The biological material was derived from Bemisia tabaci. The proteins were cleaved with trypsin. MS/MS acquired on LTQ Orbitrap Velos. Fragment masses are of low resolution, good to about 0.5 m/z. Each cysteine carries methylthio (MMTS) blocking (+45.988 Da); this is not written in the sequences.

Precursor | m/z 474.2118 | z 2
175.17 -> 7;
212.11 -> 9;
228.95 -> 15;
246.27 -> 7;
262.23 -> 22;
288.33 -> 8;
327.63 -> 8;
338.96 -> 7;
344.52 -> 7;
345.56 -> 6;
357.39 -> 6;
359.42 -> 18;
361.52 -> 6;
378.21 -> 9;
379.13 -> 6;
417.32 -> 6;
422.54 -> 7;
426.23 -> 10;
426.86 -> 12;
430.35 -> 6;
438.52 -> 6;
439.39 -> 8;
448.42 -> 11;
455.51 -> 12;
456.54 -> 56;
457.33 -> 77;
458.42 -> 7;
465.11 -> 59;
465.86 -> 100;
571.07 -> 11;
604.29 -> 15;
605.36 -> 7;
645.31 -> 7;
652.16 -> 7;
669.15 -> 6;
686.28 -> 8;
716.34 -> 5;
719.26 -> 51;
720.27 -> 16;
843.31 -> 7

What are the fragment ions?
* 465.11 = prec-H2O++
* 719.26 = y6
* 262.23 = y2
* 720.27 = y6 13C
* 604.29 = y5
* 228.95 = b2
* 212.11 = b2-NH3
* 686.28 = b6
* 605.36 = y5 13C
* 175.17 = y1
* 417.32 = y7++
* 669.15 = b6-NH3

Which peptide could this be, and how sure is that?
  NNDENVSR 0.99

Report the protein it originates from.
Vitellogenin (V9HZ14), residues 483 to 490 (other genes whose proteins hold it: 3).